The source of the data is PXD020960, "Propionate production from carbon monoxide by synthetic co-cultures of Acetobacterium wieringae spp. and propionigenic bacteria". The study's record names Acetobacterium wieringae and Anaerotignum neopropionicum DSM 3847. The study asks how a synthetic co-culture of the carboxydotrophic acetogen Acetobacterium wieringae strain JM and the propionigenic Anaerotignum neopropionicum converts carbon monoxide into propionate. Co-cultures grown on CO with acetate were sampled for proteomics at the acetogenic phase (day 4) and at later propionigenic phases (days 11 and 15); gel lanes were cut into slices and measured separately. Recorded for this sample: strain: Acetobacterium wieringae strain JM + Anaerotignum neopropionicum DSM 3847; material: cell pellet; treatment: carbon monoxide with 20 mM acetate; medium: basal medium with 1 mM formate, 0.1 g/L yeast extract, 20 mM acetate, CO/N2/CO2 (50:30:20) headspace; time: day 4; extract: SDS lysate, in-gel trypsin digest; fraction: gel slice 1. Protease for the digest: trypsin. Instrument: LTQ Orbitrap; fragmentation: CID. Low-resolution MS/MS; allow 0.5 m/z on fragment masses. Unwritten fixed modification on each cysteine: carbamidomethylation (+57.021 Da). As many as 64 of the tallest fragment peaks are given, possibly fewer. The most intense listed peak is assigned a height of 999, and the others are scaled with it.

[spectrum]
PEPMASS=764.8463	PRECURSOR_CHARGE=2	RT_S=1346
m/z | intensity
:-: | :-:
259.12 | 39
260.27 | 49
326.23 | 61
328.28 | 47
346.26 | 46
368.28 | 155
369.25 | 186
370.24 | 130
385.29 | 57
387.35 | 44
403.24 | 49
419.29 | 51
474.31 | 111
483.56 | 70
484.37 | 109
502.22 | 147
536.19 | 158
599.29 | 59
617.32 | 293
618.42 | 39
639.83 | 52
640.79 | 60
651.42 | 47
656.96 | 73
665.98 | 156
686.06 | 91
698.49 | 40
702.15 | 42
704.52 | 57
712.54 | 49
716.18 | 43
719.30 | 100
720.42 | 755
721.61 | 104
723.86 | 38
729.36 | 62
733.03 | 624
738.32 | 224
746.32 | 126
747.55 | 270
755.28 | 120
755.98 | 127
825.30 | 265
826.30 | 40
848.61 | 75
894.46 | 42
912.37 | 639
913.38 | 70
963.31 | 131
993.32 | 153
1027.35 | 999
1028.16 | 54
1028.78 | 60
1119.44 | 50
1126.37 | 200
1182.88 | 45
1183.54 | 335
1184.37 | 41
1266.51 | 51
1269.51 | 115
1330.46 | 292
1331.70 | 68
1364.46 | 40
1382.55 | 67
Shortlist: {"PTFGVDSSSDM[+15.9949]ELK": 0.99}
PTMs: oxidation on M11
Elemental formula: C64H101N15O26S
Calculated monoisotopic mass: 1527.6763 Da
Error: +1.1 ppm
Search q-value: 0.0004
Protein: Copper amine oxidase-like N-terminal domain-containing protein (CLNEO_01590, A0A136WHZ4)
Location: 560-573
Neutral mass: 1527.678 Da
Peptide ends: one end was not made by the enzyme
Peak assignments: 260.27 (y2) | 536.19 (y4) | 738.32 (y6) | 825.30 (y7) | 912.37 (y8) | 1027.35 (y9) | 1126.37 (y10) | 1183.54 (y11) | 1330.46 (y12) | 665.98 (y12^2) | 716.18 (y13^2) | 346.26 (b3) | 403.24 (b4) | 502.22 (b5) | 617.32 (b6) | 993.32 (b10) | 1269.51 (b12) | 1382.55 (b13) | 894.46 (y8-H2O) | 385.29 (b4-H2O) | 599.29 (b6-H2O) | 1364.46 (b13-H2O) | 474.31 (a5) | 755.98 (precursor-H2O^2) | 618.42 (b6+i) | 826.30 (y7+i) | 913.38 (y8+i) | 1028.16 (y9+i) | 1184.37 (y11+i)